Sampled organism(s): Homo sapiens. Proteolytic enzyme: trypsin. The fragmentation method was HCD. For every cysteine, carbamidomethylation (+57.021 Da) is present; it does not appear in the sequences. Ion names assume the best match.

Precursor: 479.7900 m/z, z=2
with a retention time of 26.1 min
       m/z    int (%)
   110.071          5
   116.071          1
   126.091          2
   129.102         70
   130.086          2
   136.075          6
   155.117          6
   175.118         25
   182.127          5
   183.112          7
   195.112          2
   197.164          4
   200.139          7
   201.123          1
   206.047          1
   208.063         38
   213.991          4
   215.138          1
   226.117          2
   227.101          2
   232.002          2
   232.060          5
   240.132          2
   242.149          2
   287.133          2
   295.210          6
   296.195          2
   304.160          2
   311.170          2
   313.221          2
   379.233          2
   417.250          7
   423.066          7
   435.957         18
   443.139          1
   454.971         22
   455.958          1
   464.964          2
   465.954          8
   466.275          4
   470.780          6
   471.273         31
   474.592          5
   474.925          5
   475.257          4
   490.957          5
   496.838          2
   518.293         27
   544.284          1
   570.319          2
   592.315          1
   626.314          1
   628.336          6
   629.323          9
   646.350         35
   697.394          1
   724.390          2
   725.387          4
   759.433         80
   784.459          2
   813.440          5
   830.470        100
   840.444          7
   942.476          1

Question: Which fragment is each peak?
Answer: y1 +R = 175.118; y2 +E = 304.160; y3 +L = 417.250; y4 +T = 518.293; y5 +Q = 646.350; y6 +L = 759.433; y7 +A = 830.470; b2 +KA = 200.139; b3 +L = 313.221; b7 = 784.459; y2-NH3 = 287.133; y5-H2O = 628.336; y5-NH3 = 629.323; y7-NH3 = 813.440; b2-H2O = 182.127; b2-NH3 = 183.112; b3-H2O = 295.210; b3-NH3 = 296.195; prec-H2O^2 = 470.780; prec-NH3^2 = 471.273; int TL = 215.138; int LQ = 242.149

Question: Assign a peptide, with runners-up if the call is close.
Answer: KALQTLER
Conf.: near certain

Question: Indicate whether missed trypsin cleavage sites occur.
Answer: 1, after K1.